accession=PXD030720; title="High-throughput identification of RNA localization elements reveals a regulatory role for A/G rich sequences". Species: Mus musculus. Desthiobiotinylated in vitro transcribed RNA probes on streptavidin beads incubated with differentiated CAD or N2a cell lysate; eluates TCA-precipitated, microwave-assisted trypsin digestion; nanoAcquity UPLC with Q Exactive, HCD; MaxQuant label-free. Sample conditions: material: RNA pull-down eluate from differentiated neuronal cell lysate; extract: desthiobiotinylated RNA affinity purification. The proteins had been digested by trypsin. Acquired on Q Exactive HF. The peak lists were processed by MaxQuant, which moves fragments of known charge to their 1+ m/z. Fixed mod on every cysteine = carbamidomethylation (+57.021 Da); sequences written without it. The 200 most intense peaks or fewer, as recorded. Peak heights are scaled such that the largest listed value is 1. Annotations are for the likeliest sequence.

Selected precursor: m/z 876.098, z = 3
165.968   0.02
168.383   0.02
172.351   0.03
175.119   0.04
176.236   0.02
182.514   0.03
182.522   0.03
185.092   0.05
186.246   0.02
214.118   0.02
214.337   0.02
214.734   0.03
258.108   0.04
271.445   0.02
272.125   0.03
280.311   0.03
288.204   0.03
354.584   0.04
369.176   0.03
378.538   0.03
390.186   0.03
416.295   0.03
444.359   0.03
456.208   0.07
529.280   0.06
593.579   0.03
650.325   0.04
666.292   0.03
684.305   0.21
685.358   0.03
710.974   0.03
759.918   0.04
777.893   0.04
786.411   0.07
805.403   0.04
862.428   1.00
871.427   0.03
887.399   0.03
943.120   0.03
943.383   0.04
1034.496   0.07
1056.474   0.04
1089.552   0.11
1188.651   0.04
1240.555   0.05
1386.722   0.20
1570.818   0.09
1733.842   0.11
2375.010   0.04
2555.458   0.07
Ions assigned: {"175.119": "y1", "185.092": "b2", "272.125": "b3", "288.204": "y2", "369.176": "b4", "456.208": "b5", "666.292": "b7-H2O", "684.305": "b7", "685.358": "y13-NH3^2+", "805.403": "y7", "862.428": "y8", "871.427": "y17-NH3^2+", "1056.474": "b11", "1089.552": "y10", "1240.555": "b13", "1386.722": "y13", "1570.818": "y15"}
Candidate: PSSPSPMPSSTPSPSLNLGSTEEAIR - 90%
Molecular formula: C110H180N30O42S; Theoretical neutral mass: 2625.2592 Da; Backbone bonds with an ion: 12 of 25; Protein match: Caveolae-associated protein 2 (Cavin2, Q63918); Position in protein: 23-48; Observed mass: 2625.272 Da